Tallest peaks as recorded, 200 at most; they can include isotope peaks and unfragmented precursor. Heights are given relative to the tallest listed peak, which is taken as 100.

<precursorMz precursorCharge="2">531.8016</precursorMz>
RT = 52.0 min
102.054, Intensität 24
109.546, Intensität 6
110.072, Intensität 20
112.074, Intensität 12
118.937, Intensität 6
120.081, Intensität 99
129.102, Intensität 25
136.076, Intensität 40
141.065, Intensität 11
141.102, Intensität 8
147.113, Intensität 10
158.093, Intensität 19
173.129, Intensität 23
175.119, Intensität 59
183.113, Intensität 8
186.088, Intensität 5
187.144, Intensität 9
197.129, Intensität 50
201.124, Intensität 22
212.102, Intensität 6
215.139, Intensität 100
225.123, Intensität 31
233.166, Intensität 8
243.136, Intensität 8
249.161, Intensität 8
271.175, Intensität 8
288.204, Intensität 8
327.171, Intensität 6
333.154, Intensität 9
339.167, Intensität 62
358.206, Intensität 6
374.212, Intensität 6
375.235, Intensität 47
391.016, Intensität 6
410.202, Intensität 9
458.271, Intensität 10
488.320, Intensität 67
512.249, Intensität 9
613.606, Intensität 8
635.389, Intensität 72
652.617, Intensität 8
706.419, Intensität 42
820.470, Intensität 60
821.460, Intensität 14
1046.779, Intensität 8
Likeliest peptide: ELNAFLSIR, secure
Modified residues: none
Calculated mass: 1061.5869 Da
Share of listed intensity explained: 74%
Bond coverage: 7 of 8
Protein: Tetratricopeptide repeat protein (TPE_1562, S5ZNB5)
Protein positions: 253-261
What each peak is:
- 102.054: a1
- 120.081: immonium F
- 158.093: y1-NH3
- 173.129: int. LS-CO
- 175.119: y1
- 183.113: int. LS-H2O
- 186.088: int. NA
- 201.124: int. LS
- 215.139: a2
- 225.123: b2-H2O
- 243.136: b2
- 271.175: y2-NH3
- 288.204: y2
- 333.154: int. NAF
- 339.167: b3-H2O
- 358.206: y3-NH3
- 375.235: y3
- 410.202: b4-H2O
- 458.271: y8-H2O++
- 488.320: y4
- 635.389: y5
- 706.419: y6
- 820.470: y7

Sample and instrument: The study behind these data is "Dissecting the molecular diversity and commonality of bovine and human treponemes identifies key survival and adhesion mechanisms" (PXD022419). The sample: organism: Treponema pedis; material: cell pellet. The enzyme used for digestion was trypsin. Note that the instrument was Q Exactive.